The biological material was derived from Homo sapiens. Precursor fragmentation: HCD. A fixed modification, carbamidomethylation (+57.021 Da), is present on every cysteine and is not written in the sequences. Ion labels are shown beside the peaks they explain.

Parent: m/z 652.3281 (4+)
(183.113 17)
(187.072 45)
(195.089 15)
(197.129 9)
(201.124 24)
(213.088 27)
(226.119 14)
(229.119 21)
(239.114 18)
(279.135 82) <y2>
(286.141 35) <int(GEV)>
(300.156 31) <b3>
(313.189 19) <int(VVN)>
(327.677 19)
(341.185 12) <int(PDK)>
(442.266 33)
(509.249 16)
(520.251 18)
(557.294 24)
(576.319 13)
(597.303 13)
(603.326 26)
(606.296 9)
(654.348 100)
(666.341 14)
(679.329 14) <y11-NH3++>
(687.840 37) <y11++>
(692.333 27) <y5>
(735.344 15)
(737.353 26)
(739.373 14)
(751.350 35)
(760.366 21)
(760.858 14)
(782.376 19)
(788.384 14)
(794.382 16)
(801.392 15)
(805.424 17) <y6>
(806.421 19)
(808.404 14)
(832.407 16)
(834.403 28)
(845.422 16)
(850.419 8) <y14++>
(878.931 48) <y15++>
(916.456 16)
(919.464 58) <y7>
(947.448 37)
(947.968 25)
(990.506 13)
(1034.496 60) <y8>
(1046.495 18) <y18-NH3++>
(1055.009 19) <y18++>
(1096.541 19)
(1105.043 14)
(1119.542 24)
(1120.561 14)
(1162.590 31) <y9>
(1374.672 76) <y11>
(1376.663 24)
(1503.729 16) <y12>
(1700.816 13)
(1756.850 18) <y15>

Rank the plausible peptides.
LGEVVNTHGPVEPDKDNIRQEPY
Conf.: 99%
Could also be: none in contention

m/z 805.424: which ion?
m/z 805.424 corresponds to y6, i.e. the last 6 residues (IRQEPY), charge 1+.

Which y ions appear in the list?
y2, y5, y6, y7, y8, y9, y11, y12, y14, y15 and y18.

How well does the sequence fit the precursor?
Referenced to the computed m/z of 652.3266, the error is +2.3 ppm.